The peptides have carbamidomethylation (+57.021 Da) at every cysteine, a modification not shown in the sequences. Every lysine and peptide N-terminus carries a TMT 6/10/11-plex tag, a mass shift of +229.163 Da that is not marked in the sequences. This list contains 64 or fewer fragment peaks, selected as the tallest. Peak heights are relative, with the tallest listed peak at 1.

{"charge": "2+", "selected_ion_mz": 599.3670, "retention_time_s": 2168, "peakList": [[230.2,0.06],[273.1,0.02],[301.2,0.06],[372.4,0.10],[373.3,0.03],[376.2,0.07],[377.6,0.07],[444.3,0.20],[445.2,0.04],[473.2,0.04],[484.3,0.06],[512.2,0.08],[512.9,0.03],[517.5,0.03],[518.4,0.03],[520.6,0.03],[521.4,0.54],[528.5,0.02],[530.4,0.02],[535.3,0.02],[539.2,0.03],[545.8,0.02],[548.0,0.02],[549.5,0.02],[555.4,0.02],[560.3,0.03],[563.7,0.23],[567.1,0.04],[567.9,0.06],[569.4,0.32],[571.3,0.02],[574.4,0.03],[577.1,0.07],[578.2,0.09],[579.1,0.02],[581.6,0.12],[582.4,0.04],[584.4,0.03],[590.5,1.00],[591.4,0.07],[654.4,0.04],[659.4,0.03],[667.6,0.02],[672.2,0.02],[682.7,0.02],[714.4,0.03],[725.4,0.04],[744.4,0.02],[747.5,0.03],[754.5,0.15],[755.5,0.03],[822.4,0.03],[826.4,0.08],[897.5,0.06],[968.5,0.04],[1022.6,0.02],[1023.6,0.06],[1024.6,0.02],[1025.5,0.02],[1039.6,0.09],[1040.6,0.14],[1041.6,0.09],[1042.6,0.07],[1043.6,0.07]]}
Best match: VDGGRPVLR
Chance of being right: 80%
Other possibilities: none in contention
Matched peaks:
590.5 → precursor-H2O 2+
444.3 → b2
754.5 → y7
512.2 → b8 2+
301.2 → a1
484.3 → y4
1023.6 → b8
473.2 → a3
445.2 → b2 isotope
755.5 → y7 isotope
714.4 → b5
1024.6 → b8 isotope
530.4 → a4

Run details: Sample source (organism): Mus musculus. The study tests whether alternative complement pathway factor B (Cfb) is needed for sub-RPE deposit formation in Efemp1 R345W knock-in mice, a model with features of age-related macular degeneration. Eye proteomes from aged mice of different genotypes were compared by TMT11 multiplexed quantitative proteomics. All runs are fractions of one pooled labelled sample. Protein cleavage by trypsin. Acquired on Orbitrap Fusion Lumos with CID. The fragment scans are low resolution (about ±0.5 m/z).